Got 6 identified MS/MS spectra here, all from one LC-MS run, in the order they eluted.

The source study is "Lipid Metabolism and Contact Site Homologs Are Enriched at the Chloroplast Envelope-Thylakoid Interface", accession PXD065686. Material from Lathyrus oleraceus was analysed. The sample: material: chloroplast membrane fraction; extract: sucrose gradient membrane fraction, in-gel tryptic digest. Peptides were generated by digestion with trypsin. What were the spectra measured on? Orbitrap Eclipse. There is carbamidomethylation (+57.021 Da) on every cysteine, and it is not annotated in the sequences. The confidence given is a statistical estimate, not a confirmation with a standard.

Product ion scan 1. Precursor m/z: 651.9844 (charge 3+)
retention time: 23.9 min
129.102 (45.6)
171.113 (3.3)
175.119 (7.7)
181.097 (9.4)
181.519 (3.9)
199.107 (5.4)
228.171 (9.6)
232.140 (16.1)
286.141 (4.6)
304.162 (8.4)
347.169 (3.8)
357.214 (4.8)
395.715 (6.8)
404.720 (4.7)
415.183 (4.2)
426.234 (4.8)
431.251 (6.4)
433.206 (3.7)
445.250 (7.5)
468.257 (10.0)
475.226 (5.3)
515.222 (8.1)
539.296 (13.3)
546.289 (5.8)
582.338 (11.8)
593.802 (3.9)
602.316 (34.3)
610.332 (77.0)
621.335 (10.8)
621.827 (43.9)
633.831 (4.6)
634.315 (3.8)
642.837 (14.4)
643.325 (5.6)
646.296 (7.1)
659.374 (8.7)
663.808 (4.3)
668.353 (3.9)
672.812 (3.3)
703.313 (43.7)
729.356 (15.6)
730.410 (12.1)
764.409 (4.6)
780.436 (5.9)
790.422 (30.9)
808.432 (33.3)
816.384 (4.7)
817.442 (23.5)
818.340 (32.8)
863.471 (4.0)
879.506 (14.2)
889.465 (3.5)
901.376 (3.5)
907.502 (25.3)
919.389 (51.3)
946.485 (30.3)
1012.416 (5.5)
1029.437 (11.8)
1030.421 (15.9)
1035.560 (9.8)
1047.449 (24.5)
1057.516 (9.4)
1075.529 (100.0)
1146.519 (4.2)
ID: RVPDAAPTVQTDGGNQDGR
How sure: confident
Modified residues: none; Calculated monoisotopic mass: 1952.9300 Da; Mass error: +0.7 ppm; Matched intensity: 54%; Order taken from the database: R1-D4, P7-T8, G14-N15
Annotated peaks: 610.33 [b6] | 919.39 [y9] | 703.31 [y7] | 808.43 [b8] | 818.34 [y8] | 790.42 [b8-H2O] | 907.50 [b9] | 1047.45 [y10] | 232.14 [y2] | 1030.42 [y10-NH3] | 879.51 [a9] | 539.30 [b5] | 1029.44 [y10-H2O] | 582.34 [a6] | 468.26 [b4] | 1035.56 [b10] | 181.10 [int(PT-H2O)] | 515.22 [y10-H2O(2+)] | 175.12 [y1] | 445.25 [b9-H2O(2+)] | 646.30 [y6] | 395.72 [b8-H2O(2+)] | 780.44 [a8] | 199.11 [int(PT)] | 475.23 [y4] | 426.23 [int(PTVQ)] | 404.72 [b8(2+)] | 663.81 [y13-H2O(2+)] | 1146.52 [y11] | 347.17 [y3] | 901.38 [y9-H2O] | 171.11 [int(PT-CO)] | 672.81 [y13(2+)]

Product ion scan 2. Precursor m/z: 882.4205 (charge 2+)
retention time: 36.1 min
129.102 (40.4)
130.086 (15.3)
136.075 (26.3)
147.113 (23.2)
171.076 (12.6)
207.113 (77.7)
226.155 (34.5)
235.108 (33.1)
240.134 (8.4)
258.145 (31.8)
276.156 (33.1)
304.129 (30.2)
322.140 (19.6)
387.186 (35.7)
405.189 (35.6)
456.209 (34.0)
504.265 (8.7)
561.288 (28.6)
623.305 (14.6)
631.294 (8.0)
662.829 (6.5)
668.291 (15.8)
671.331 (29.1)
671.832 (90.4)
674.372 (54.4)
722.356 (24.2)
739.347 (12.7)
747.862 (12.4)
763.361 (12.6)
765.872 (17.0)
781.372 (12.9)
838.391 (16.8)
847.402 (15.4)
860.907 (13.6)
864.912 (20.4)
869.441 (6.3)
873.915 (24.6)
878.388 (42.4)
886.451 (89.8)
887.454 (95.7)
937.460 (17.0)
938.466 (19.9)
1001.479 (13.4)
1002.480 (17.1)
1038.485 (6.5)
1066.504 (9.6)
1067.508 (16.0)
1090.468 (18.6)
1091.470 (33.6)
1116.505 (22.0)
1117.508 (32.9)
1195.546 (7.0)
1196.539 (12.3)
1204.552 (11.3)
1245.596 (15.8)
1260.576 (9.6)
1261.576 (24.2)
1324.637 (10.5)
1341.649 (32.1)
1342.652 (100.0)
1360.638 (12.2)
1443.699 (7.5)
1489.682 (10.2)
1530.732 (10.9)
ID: AYSTPKDDPDLGVEEK
How sure: confident
Modified residues: none; Calculated monoisotopic mass: 1762.8261 Da; Mass error: +0.2 ppm; Matched intensity: 59%; Order taken from the database: A1-Y2, P5-K6, P9-D10, V13-E14
Annotated peaks: 887.45 [y8 13C] | 886.45 [y8] | 207.11 [a2] | 674.37 [y6] | 878.39 [b8] | 129.10 [y1-H2O] | 387.19 [y3-H2O] | 226.16 [int(PK)] | 456.21 [int(PKDD)] | 235.11 [b2] | 276.16 [y2] | 1341.65 [y12] | 258.15 [y2-H2O] | 304.13 [b3-H2O] | 671.33 [y12(2+)] | 561.29 [y5] | 136.08 [imm(Y)] | 873.92 [p-NH3(2+)] | 147.11 [y1] | 1116.51 [y10] | 322.14 [b3] | 1090.47 [b10] | 838.39 [y15-NH3(2+)] | 668.29 [int(PKDDPD)] | 130.09 [y1-NH3] | 1001.48 [y9] | 763.36 [b7] | 1324.64 [y12-NH3] | 1260.58 [b12] | 504.27 [y4]

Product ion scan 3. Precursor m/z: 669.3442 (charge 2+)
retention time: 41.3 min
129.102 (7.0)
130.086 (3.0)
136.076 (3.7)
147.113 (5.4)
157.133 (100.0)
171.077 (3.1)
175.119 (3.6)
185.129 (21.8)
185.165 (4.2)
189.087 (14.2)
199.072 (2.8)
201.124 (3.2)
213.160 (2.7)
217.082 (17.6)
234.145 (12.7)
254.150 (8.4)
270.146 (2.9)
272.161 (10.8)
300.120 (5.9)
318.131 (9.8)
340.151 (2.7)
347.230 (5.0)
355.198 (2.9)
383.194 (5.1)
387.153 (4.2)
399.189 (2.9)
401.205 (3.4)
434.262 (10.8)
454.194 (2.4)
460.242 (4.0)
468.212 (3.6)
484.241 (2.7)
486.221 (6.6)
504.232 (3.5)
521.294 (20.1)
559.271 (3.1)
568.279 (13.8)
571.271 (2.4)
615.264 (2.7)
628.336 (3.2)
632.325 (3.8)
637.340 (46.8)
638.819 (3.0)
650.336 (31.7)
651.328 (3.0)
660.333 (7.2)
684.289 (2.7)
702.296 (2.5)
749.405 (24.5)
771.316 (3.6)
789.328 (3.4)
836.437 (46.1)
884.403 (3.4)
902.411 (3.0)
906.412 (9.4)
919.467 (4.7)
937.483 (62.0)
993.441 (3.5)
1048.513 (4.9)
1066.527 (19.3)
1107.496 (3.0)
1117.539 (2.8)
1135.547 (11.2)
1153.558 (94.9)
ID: AISETSVESSISK
How sure: confident
Modified residues: none; Calculated monoisotopic mass: 1336.6722 Da; Mass error: +1.2 ppm; Matched intensity: 81%; Order taken from the database: A1-I2
Annotated peaks: 157.13 [a2] | 1153.56 [y11] | 937.48 [y9] | 836.44 [y8] | 650.34 [y6] | 749.41 [y7] | 185.13 [b2] | 521.29 [y5] | 1066.53 [y10] | 217.08 [int(SE)] | 189.09 [int(TS)] | 568.28 [y11-H2O(2+)] | 234.15 [y2] | 1135.55 [y11-H2O] | 272.16 [b3] | 434.26 [y4] | 318.13 [int(SET)] | 254.15 [b3-H2O] | 660.33 [p-H2O(2+)] | 129.10 [y1-H2O] | 300.12 [int(SET-H2O)] | 147.11 [y1] | 383.19 [b4-H2O] | 347.23 [y3] | 1048.51 [y10-H2O] | 919.47 [y9-H2O] | 460.24 [y9-H2O(2+)] | 632.33 [y6-H2O] | 401.21 [b4] | 201.12 [int(IS)] | 171.08 [int(TS-H2O)] | 130.09 [y1-NH3] | 199.07 [int(SE-H2O)] | 484.24 [b5-H2O] | 571.27 [b6-H2O]

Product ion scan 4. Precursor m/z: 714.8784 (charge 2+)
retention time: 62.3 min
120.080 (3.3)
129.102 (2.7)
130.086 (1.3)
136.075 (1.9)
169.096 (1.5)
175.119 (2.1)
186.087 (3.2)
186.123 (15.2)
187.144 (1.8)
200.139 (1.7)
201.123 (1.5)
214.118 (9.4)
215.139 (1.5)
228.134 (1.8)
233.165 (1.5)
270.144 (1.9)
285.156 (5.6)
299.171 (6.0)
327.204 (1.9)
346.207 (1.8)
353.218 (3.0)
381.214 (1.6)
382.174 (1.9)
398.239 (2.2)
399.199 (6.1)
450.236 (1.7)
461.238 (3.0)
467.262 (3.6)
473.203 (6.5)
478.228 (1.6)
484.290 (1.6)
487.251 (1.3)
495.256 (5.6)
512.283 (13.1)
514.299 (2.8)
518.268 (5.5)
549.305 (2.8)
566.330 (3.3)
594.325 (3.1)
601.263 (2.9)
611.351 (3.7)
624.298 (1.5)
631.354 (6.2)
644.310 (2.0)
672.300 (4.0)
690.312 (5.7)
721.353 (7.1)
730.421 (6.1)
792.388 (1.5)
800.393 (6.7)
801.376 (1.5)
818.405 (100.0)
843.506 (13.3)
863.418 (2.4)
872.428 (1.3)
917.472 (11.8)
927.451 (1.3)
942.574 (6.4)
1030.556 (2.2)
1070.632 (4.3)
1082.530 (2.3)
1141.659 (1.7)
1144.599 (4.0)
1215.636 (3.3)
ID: NVANLVPPYDQAK
How sure: confident
Modified residues: none; Calculated monoisotopic mass: 1427.7409 Da; Mass error: +1.0 ppm; Matched intensity: 73%; Order taken from the database: N1-V2, Q11-K13
Annotated peaks: 818.41 [y7] | 186.12 [a2] | 512.28 [b5] | 917.47 [y8] | 214.12 [b2] | 721.35 [y6] | 800.39 [y7-H2O] | 473.20 [int(PPYD)] | 399.20 [b4] | 299.17 [int(ANL)] | 285.16 [b3] | 495.26 [b5-NH3] | 672.30 [int(PPYDQA)] | 1144.60 [y10] | 611.35 [b6] | 1215.64 [y11] | 186.09 [int(AN)] | 594.33 [b6-NH3] | 461.24 [y4] | 601.26 [int(PPYDQ)] | 129.10 [y1-H2O] | 398.24 [int(VANL)] | 1030.56 [y9] | 327.20 [int(NLV)] | 382.17 [b4-NH3] | 136.08 [imm(Y)] | 228.13 [int(NL)] | 346.21 [y3] | 450.24 [y8-H2O(2+)] | 200.14 [y2-H2O] | 484.29 [a5] | 801.38 [y7-NH3] | 624.30 [y5] | 201.12 [y2-NH3] | 130.09 [y1-NH3]
Likely interfering peptide: VSTAQVLVIGATNR [z=2] - 175.12 [y1] | 487.25 [b5] | 518.27 [y5] | 631.35 [y6] | 730.42 [y7] | 843.51 [y8] | 942.57 [y9] | 1070.63 [y10]

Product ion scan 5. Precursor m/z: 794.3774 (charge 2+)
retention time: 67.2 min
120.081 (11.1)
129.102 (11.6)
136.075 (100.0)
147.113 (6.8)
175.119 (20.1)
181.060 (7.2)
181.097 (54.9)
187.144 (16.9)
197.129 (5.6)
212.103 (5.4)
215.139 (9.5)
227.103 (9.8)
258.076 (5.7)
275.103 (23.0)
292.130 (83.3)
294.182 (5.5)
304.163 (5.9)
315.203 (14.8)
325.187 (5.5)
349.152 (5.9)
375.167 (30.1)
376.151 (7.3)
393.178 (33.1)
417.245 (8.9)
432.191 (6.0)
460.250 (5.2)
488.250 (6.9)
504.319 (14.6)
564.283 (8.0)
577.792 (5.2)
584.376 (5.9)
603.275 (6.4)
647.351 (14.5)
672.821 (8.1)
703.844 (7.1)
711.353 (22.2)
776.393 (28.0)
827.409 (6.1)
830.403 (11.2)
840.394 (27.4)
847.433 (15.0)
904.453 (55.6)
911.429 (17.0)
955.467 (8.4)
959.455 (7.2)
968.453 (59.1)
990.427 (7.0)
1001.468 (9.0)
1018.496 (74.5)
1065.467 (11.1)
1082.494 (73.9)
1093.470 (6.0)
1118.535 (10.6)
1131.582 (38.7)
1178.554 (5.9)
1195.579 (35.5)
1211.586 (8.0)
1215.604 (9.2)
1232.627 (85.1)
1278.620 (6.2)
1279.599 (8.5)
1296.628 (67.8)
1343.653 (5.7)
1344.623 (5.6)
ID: YQTLNGAEFM[Oxidation]LER
How sure: confident
Modified residues: oxidation on M10; Calculated monoisotopic mass: 1586.7399 Da; Mass error: +0.2 ppm; Matched intensity: 79%; Order taken from the database: Y1-Q2
Annotated peaks: 136.08 [imm(Y)] | 1232.63 [y11-CH4SO] | 292.13 [b2] | 1018.50 [y9-CH4SO] | 1082.49 [y9] | 1296.63 [y11] | 968.45 [y8] | 904.45 [y8-CH4SO] | 1131.58 [y10-CH4SO] | 1195.58 [y10] | 393.18 [b3] | 375.17 [b3-H2O] | 776.39 [y6-CH4SO] | 840.39 [y6] | 275.10 [b2-NH3] | 711.35 [y5] | 175.12 [y1] | 911.43 [y7] | 187.14 [int(TL-CO)] | 847.43 [y7-CH4SO] | 647.35 [y5-CH4SO] | 1065.47 [y9-NH3] | 120.08 [imm(F)] | 215.14 [int(TL)] | 417.25 [y3] | 1279.60 [y11-NH3] | 564.28 [y4] | 376.15 [b3-NH3] | 703.84 [y12-H2O(2+)] | 488.25 [b4-H2O] | 603.28 [b5-NH3] | 1278.62 [y11-H2O] | 304.16 [y2] | 1178.55 [y10-NH3] | 197.13 [int(TL-H2O)]
Likely interfering peptide: ENPEYQCYPIFK [z=2] - 147.11 [y1] | 294.18 [y2] | 504.32 [y4] | 827.41 [y6] | 955.47 [y7] | 1118.54 [y8]

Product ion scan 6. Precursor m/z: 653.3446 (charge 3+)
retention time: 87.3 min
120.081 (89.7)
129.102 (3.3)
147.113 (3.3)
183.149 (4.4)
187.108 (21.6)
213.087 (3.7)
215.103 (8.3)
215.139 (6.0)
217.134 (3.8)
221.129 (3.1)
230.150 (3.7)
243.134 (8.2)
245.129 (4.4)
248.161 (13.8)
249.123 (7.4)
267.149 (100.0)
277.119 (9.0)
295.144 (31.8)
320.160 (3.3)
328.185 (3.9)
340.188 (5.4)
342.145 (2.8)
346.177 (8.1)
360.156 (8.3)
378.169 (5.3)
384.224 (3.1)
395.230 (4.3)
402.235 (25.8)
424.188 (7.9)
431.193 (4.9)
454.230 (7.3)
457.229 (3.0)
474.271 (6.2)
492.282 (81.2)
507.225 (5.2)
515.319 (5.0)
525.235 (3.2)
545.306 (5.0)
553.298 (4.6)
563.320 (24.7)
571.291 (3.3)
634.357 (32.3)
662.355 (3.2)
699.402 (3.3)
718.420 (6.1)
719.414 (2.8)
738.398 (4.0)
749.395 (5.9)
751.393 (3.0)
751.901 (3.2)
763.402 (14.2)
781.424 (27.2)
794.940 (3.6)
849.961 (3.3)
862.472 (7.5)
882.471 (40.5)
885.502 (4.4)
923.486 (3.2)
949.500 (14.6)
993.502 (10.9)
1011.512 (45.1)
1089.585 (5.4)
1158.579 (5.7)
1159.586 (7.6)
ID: DVIEPLENVSVTM[Oxidation]IPTGK
How sure: probable
Modified residues: oxidation on M13; Calculated monoisotopic mass: 1957.0078 Da; Mass error: +2.1 ppm; Matched intensity: 16%; Order taken from the database: D1-V2, P5-V9, P15-G17
Annotated peaks: 402.24 [y4] | 187.11 [a2] | 949.50 [y9] | 763.40 [y7] | 215.10 [b2] | 862.47 [y8] | 515.32 [y5] | 885.50 [y9-CH4SO] | 328.19 [b3] | 699.40 [y7-CH4SO] | 129.10 [y1-H2O] | 147.11 [y1] | 662.36 [y6] | 384.22 [y4-H2O] | 751.39 [y14(2+)] | 457.23 [b4]
Likely interfering peptide: FFETFAAPFTK [z=2] - 248.16 [y2] | 295.14 [b2] | 395.23 [y3] | 424.19 [b3] | 492.28 [y4] | 525.24 [b4] | 563.32 [y5] | 634.36 [y6] | 781.42 [y7] | 882.47 [y8] | 1011.51 [y9] | 1158.58 [y10]